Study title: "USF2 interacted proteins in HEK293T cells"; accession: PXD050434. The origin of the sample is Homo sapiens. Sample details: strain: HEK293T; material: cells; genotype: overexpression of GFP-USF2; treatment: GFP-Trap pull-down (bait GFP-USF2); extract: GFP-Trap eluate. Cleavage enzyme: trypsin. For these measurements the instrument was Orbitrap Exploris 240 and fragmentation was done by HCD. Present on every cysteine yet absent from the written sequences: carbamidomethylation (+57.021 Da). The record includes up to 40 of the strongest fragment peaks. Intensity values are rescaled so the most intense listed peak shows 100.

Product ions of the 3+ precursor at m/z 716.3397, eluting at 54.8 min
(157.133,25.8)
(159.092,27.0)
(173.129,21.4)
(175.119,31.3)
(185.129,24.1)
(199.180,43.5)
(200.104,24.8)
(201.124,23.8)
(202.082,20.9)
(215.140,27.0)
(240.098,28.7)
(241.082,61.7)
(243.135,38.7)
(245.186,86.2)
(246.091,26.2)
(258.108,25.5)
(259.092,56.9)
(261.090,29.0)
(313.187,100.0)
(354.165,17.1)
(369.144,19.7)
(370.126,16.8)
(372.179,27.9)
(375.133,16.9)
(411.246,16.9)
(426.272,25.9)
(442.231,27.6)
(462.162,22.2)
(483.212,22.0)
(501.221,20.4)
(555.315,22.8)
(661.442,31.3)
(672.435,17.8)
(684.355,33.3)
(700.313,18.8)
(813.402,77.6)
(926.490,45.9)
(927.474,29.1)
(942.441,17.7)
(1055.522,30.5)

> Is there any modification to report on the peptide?
No modification to report.

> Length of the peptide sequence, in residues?
The peptide has 18 residues.

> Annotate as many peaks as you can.
245.186 y2+, 185.129 b2+, 313.187 b3+, 426.272 b4+, 555.315 b5+, 684.355 b6+, 813.402 b7+, 926.490 b8+, 1055.522 b9+, 157.133 a2+, 354.165 int LEE-H2O, 372.179 int LEE, 375.133 int NME, 442.231 int AQLE, 462.162 int SNME, 501.221 int LEEE

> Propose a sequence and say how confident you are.
IAQLEEELEEEQSNMELL
Confidence in the match: 99%

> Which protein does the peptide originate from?
Myosin-10 (MYH10, P35580), residues 1738 to 1755.